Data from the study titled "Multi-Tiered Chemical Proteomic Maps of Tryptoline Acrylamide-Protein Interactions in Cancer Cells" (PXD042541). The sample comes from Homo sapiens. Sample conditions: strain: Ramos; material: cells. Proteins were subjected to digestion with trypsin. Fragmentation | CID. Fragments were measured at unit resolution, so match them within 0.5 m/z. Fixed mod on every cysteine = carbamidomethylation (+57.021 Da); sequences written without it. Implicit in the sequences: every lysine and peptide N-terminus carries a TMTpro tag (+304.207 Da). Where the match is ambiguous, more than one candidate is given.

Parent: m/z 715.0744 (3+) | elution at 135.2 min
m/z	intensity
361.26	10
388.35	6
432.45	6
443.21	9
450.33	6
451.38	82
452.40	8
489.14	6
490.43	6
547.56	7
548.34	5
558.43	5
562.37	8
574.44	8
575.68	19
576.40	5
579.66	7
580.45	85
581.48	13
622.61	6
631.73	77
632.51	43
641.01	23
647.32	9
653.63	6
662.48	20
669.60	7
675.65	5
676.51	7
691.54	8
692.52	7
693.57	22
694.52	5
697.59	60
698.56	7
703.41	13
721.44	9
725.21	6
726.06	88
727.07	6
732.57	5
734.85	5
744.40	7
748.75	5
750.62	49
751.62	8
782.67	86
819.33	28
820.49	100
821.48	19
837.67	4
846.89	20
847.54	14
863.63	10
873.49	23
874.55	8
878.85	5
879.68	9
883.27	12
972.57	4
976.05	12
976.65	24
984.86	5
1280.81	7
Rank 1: EGMVVPESFLGLEK
Conf.: very strong, 99%
Modifications: only the fixed ones; Monoisotopic mass: 2142.1892 Da; Precursor error: +5.7 ppm; Explained intensity: 62%; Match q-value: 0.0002; From protein: Protein Jade-1 (JADE1, Q6IE81); Position in protein: 622-635; Taxon: Homo sapiens; Observed mass: 2142.201 Da
Marked peaks:
361.26	10	b4(2+)
388.35	6	?
432.45	6	y5(2+)
443.21	9	?
450.33	6	?
451.38	82	y1
452.40	8	y1 isotope
489.14	6	?
490.43	6	?
547.56	7	?
548.34	5	?
558.43	5	b8-H2O(2+)
562.37	8	y2-H2O
574.44	8	?
575.68	19	?
576.40	5	?
579.66	7	?
580.45	85	y2
581.48	13	y2 isotope
622.61	6	?
631.73	77	?
632.51	43	?
641.01	23	b9(2+)
647.32	9	?
653.63	6	?
662.48	20	y9(2+)
669.60	7	?
675.65	5	?
676.51	7	y3-NH3
691.54	8	?
692.52	7	?
693.57	22	y3
694.52	5	y3 isotope
697.59	60	b10(2+)
698.56	7	?
703.41	13	b4-H2O
721.44	9	b4
725.21	6	?
726.06	88	b11(2+)
727.07	6	?
732.57	5	y4-H2O
734.85	5	?
744.40	7	?
748.75	5	?
750.62	49	y4
751.62	8	y4 isotope
782.67	86	b12(2+)
819.33	28	?
820.49	100	b5
821.48	19	b5 isotope
837.67	4	?
846.89	20	?
847.54	14	?
863.63	10	y5
873.49	23	?
874.55	8	?
878.85	5	?
879.68	9	?
883.27	12	?
972.57	4	?
976.05	12	?
976.65	24	?
984.86	5	?
1280.81	7	b9